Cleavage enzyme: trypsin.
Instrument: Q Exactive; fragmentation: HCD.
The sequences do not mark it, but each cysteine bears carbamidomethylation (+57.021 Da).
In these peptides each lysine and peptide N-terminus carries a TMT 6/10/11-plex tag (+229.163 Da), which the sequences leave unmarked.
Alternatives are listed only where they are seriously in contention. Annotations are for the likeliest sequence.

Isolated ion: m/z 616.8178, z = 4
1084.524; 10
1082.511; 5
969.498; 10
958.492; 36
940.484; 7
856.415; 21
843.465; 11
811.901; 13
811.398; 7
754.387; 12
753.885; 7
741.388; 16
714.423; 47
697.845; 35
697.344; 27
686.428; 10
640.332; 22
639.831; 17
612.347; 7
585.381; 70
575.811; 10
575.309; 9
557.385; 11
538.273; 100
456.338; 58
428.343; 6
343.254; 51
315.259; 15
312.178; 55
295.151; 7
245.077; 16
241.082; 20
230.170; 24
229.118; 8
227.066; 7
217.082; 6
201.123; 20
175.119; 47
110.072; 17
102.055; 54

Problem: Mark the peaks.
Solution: 102.055: immonium E; 110.072: immonium H; 175.119: y_1; 201.123: int(DL-CO); 217.082: int(ED-CO); 227.066: int(ED-H2O); 229.118: int(DL); 230.170: whole tag; 245.077: int(ED); 295.151: y_2-NH3; 312.178: y_2; 315.259: a_1; 343.254: b_1; 428.343: a_2; 456.338: b_2; 538.273: y_4; 557.385: a_3; 575.309: y_9 2+; 575.811: y_9 2+ 13C; 585.381: b_3; 639.831: y_10 2+; 640.332: y_10 2+ 13C; 686.428: a_4; 697.344: y_11 2+; 697.845: y_11 2+ 13C; 714.423: b_4; 753.885: y_12 2+; 754.387: y_12 2+ 13C; 811.398: y_13 2+; 811.901: y_13 2+ 13C; 843.465: b_5; 940.484: b_6-H2O; 958.492: b_6

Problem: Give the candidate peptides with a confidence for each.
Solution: LLEEEDLDELNIRDPEHR
Match confidence: 99%
Other possibilities: -

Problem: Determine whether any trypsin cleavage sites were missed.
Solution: Missed sites: 1, after R13.

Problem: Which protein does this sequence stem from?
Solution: SAM and SH3 domain containing 1 (Sash1, A0A8I6GLI1), residues 826 to 843; the same sequence is also encoded elsewhere (other genes: 1).

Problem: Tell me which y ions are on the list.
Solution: y1, y2, y4, y9, y10, y11, y12 and y13.